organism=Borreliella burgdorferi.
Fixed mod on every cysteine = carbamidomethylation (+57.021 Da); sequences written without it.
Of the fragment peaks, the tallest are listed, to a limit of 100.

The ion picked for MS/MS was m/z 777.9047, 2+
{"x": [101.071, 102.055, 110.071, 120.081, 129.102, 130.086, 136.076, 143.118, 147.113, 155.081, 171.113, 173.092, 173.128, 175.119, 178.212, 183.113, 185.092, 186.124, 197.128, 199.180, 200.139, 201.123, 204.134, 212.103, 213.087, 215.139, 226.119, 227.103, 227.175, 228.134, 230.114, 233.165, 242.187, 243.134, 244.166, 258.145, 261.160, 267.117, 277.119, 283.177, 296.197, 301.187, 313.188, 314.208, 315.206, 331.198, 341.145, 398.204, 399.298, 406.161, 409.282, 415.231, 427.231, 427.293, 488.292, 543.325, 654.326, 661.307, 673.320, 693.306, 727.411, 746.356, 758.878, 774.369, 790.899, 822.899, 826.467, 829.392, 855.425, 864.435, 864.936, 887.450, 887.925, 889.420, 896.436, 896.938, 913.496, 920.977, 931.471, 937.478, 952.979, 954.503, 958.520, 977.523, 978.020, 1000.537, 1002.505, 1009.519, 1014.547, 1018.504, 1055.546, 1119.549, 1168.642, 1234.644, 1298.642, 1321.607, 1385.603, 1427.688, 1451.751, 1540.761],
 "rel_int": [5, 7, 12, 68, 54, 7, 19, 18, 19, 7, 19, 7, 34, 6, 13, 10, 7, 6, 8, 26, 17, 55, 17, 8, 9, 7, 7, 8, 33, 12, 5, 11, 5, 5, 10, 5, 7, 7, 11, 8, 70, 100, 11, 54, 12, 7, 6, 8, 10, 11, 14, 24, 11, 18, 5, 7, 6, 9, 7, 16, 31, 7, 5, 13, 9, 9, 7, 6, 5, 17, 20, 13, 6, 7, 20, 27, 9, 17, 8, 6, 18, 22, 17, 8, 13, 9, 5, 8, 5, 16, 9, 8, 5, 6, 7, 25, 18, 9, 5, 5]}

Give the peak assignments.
{"E immonium": 102.055, "F immonium": 120.081, "y1-H2O": 129.102, "y1-NH3": 130.086, "y1": 147.113, "b2-H2O": 155.081, "b2": 173.092, "y2-H2O": 258.145, "b3-H2O": 283.177, "b3": 301.187, "b4-NH3": 398.204, "b4": 415.231, "b5": 543.325, "b8-CH4SO": 826.467}

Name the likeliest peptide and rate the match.
TAKNKSM[Oxidation]IEFIEK [strong]

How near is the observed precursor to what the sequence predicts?
The theoretical value, m/z 777.9134, yields a relative error of -11.2 ppm.

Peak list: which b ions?
b2, b3, b4 and b5.

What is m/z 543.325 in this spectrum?
You are looking at b5 at m/z 543.325, which corresponds to the first 5 residues (TAKNK), charge 1+.

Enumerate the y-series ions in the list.
y1.